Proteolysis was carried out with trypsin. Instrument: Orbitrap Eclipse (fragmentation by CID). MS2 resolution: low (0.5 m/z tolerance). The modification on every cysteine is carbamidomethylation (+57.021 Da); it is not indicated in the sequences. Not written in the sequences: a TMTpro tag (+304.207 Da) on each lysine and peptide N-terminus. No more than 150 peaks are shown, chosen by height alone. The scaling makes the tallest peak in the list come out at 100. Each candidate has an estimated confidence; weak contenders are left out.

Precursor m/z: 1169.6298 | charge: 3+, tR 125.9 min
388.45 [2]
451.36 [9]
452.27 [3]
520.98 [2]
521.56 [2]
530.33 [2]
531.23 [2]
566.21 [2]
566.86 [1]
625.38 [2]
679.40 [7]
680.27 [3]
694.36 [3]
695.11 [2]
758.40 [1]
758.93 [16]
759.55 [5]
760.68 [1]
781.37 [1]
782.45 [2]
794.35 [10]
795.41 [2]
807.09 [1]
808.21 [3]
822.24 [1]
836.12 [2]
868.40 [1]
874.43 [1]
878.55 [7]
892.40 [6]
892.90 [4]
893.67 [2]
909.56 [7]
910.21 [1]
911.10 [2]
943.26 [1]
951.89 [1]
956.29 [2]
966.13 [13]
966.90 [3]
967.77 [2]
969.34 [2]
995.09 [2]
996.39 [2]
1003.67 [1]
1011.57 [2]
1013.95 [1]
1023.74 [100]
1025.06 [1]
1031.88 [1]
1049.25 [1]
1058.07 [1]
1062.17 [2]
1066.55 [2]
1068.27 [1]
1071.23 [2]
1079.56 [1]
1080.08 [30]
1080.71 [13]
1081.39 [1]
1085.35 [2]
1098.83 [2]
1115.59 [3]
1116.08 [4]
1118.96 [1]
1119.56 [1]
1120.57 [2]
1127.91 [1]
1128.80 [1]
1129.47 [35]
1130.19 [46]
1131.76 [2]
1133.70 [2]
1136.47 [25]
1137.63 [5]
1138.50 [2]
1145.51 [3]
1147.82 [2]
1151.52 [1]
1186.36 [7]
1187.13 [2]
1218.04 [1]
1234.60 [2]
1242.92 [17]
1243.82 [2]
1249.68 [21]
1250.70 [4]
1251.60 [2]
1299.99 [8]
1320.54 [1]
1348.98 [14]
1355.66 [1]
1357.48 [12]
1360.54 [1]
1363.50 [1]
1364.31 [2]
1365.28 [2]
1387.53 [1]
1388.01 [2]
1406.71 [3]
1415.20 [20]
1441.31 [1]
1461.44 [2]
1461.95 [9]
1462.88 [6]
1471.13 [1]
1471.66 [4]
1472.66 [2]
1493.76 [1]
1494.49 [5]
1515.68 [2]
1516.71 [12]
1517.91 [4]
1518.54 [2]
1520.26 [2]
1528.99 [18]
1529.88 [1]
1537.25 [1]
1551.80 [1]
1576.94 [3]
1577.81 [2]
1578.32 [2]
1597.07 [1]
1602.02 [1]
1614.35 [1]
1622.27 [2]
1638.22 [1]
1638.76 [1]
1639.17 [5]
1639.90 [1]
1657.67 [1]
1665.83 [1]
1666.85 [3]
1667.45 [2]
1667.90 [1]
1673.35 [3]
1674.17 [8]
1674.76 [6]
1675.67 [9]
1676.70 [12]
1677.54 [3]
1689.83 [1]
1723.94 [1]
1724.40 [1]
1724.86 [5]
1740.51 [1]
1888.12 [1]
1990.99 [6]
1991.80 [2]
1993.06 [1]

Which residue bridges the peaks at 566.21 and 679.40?
The residue matching the gap of 113.19 is leucine or isoleucine (L/I), residue mass 113.08.

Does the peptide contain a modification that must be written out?
No reportable modification.

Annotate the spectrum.
ion	m/z
y1	451.36
y2	566.21
y3	679.40
y4	794.35
y5	909.56
y7	1136.47
y8	1249.68
y10	1461.95
y11	1576.94
y15	1990.99
b7^2+	694.36
b8	1516.71
b8^2+	758.93
b12^2+	966.13
b14^2+	1080.08
b15^2+	1129.47
b16^2+	1186.36
b17^2+	1242.92
b18^2+	1299.99
b19^2+	1357.48
b20^2+	1415.20
b22^2+	1528.99
b15-H2O^2+	1120.57
b13^2+ or y6	1023.74
y9 or b19-NH3^2+	1348.98
y1 isotope	452.27
y3 isotope	680.27
y4 isotope	795.41
y7 isotope	1137.63
y8 isotope	1250.70
y10 isotope	1462.88
b8 isotope	1517.91
y11 isotope	1577.81
y15 isotope	1991.80

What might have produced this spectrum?
TDMESSKEPGLFDLVIINDDLDK
Estimated probability: 0.99
Alternatives: none close